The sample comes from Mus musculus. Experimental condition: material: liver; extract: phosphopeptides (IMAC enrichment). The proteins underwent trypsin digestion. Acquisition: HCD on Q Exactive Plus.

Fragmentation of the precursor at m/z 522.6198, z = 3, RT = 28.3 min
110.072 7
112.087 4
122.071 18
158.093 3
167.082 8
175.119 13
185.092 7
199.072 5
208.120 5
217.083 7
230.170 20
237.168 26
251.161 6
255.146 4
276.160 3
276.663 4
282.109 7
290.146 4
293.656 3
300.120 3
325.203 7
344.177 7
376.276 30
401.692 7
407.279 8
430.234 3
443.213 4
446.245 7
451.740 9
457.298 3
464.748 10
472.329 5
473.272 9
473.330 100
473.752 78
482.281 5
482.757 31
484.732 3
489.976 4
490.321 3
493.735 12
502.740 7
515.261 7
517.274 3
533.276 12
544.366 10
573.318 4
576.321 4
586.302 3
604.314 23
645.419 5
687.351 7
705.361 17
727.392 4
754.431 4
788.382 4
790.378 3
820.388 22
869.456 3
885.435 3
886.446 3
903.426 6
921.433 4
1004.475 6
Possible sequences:
* [+229.1629]-TDSATDTTAPK[+229.1629] (confidence 99%)
Formula: C60[13C]8H114N14[15N]2O25 | Precursor mass error: +1.6 ppm | Bonds covered: 9 of 10 | Source protein: Fatty acid synthase (Fasn, P19096) | Protein's organism: Mus musculus | Measured neutral mass: 1564.838 Da | Stretches of unproven order: T1-D2
Explained peaks: 376.276 = y1, 473.330 = y2, 237.168 = y2^2+, 544.366 = y3, 645.419 = y4, 446.245 = b2, 533.276 = b3, 604.314 = b4, 705.361 = b5, 820.388 = b6, 921.433 = b7, 515.261 = b3-H2O, 586.302 = b4-H2O, 687.351 = b5-H2O, 903.426 = b7-H2O, 1004.475 = b8-H2O, 576.321 = a4, 199.072 = internal TD-H2O, 217.083 = internal TD, 230.170 = tag ion